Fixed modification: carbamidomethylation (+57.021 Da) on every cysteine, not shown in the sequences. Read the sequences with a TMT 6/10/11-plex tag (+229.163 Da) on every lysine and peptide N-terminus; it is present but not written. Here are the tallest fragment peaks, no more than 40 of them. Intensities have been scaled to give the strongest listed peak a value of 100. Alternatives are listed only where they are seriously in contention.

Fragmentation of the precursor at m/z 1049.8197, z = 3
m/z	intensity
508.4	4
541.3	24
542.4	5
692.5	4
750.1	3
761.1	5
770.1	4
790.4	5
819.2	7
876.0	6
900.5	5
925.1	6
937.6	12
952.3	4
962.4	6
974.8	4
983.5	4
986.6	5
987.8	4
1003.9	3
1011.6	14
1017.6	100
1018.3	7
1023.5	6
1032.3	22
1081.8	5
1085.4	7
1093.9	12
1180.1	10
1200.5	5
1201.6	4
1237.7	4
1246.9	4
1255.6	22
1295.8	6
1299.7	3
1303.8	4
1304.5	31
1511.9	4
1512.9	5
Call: YDS[+79.9663]DGDKSDDLVVDVSNEDPATPR
Certainty: good
Mods: phosphorylation on S3 | Chemical formula: C123[13C]8H206N31[15N]2O54P | Precursor error: +1.2 ppm | Intensity explained: 75% | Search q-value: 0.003 | Protein match: Transducin-like enhancer protein 3 (TLE3, Q04726) | Measured neutral mass: 3146.437 Da | Order not shown by the fragments: Y1-D2, S3-D4, G5-D6, K7-D10, L11-V12, S16-E18, P20-R24
Identified fragments: 508.4 b2, 541.3 y5, 542.4 y5 13C, 692.5 b4-H3PO4, 770.1 b10-H3PO4²⁺, 790.4 b4, 876.0 b12-H3PO4²⁺, 925.1 b12²⁺, 962.4 b6, 986.6 y9, 1017.6 prec-H3PO4³⁺, 1032.3 b14²⁺, 1081.8 b15²⁺, 1093.9 y18²⁺, 1180.1 y20²⁺, 1200.5 y11, 1201.6 y11 13C, 1246.9 b18²⁺, 1255.6 b19-H3PO4²⁺, 1299.7 y12, 1303.8 b20-H3PO4²⁺, 1304.5 b19²⁺, 1511.9 y14

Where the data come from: Sample from Homo sapiens. Sample details: run type: fraction series; strain: Jurkat; material: cells; health: T-cell acute lymphoblastic leukemia cell line; time: 4 hours; tmt channels: vehicle (DMSO) x3, ALV1 1 µM, ALV2 1 µM; fraction: 13. The peptides come from proteins digested with trypsin. Instrument: Orbitrap Fusion Lumos (fragmentation by CID). Low-resolution MS/MS; allow 0.5 m/z on fragment masses.